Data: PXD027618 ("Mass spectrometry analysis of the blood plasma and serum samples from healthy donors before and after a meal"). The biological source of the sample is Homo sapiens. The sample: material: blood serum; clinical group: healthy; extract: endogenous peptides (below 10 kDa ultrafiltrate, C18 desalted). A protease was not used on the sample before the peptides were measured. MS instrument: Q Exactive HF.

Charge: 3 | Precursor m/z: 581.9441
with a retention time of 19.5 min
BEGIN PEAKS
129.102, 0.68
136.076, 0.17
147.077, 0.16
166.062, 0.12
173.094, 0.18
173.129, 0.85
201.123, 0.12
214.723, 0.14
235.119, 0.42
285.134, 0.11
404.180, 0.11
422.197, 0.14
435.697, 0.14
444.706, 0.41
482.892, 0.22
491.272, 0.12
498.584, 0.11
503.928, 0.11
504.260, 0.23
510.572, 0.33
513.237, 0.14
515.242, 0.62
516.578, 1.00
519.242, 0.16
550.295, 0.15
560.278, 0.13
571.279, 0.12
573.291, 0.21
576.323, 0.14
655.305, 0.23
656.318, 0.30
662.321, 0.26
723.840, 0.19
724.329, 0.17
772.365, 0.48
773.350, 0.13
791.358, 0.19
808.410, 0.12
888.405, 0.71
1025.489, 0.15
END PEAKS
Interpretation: SLPHFHHPETSRPDS (prob. 99%)
PTMs: none | Theoretical neutral mass: 1742.8125 Da | Matched intensity: 48% | Order not fixed by the main ion series: S1-L2, F5-H6, T10-S15
Peak annotations:
mz,ion
173.129,a2+
201.123,b2+
422.197,int. HFH
435.697,y8-H2O++
444.706,y8++
482.892,y12+++
513.237,y9++
515.242,y13+++
655.305,y11++
662.321,y6+
723.840,y12++
772.365,y13++
773.350,y7-H2O+
791.358,y7+
888.405,y8+
1025.489,y9+